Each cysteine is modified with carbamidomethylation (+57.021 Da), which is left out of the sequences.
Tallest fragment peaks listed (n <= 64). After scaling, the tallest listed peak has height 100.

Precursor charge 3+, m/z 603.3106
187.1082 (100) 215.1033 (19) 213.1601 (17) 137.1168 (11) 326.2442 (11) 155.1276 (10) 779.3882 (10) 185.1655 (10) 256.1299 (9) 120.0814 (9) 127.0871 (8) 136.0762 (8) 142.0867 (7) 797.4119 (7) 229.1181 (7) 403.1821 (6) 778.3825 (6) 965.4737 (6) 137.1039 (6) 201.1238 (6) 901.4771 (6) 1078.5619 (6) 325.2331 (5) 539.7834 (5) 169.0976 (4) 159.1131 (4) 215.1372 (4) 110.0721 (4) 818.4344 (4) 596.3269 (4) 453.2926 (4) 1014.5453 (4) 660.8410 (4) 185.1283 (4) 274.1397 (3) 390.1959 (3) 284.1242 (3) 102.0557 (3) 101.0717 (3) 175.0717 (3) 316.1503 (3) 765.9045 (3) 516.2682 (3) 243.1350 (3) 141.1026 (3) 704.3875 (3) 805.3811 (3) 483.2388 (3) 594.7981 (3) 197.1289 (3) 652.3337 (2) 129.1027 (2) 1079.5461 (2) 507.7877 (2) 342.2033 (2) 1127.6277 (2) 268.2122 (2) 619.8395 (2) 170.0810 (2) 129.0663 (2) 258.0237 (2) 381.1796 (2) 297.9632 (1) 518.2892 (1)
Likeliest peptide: DVSSVELLM[+15.9949]NNHQGIK[+8.0142] (confidence 99%)
Modified residues: oxidation on M9 and a heavy SILAC label on K16
Matched intensity: 61%
Cleavages seen: 11 of 15
Neutral mass: 1806.910 Da
Ions assigned: {"187.11": "a2", "215.10": "b2", "137.12": "y1-18", "155.13": "y1", "797.41": "y14^2+", "229.12": "int(VE)", "403.18": "int(SSVE)", "965.47": "y8", "201.12": "int(VE-28)", "901.48": "y8-64", "1078.56": "y9", "325.23": "y3", "539.78": "y9^2+", "110.07": "immonium H", "818.43": "y7", "596.33": "y10^2+", "453.29": "y4", "660.84": "y11^2+", "274.14": "a3", "284.12": "b3-18", "102.06": "immonium E", "101.07": "immonium Q", "175.07": "int(SS)", "316.15": "int(SVE)", "243.14": "int(EL)", "704.39": "y6", "483.24": "y8^2+", "652.33": "y11-17^2+", "342.20": "int(VEL)", "268.21": "y2"}

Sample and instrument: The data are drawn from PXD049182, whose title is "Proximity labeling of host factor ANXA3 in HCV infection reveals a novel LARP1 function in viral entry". Proteins were subjected to digestion with trypsin. Instrument: Q Exactive, HCD.